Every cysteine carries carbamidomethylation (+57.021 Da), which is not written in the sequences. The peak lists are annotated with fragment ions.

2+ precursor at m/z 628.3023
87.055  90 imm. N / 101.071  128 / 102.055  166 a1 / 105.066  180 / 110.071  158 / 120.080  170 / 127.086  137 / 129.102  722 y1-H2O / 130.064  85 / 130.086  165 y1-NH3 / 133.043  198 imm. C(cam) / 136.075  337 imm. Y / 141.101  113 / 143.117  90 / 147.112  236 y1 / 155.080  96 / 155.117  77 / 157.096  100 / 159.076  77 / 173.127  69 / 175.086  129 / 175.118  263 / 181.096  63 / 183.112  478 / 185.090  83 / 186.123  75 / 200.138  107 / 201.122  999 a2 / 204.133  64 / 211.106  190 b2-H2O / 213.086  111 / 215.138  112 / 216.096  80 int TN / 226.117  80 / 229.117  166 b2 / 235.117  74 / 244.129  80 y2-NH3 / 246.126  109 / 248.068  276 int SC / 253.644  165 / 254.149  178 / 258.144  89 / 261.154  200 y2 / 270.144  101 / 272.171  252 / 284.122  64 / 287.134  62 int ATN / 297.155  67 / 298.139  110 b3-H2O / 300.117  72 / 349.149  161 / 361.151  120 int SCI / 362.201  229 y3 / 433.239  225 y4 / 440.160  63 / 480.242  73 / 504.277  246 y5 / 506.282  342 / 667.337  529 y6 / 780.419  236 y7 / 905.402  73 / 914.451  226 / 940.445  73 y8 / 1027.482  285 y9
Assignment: EVSCIYAATNK
Confidence: 0.99
PTMs: only the fixed ones
Theoretical neutral mass: 1254.5914 Da
Cleavages seen: 9 of 10
Protein match: Mitochondrial import inner membrane translocase subunit (PTTT1_LOCUS31298, A0A8J9TFU7)
Protein positions: 87-97

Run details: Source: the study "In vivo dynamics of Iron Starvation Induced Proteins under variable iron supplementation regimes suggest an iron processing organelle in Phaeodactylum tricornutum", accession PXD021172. Source organism: Phaeodactylum tricornutum. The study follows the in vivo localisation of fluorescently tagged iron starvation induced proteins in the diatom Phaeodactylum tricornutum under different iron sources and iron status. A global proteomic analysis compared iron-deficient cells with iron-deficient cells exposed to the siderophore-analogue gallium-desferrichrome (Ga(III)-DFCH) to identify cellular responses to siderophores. Recorded for this sample: material: cells. enzyme=trypsin. The mass spectrometer was Q Exactive Plus.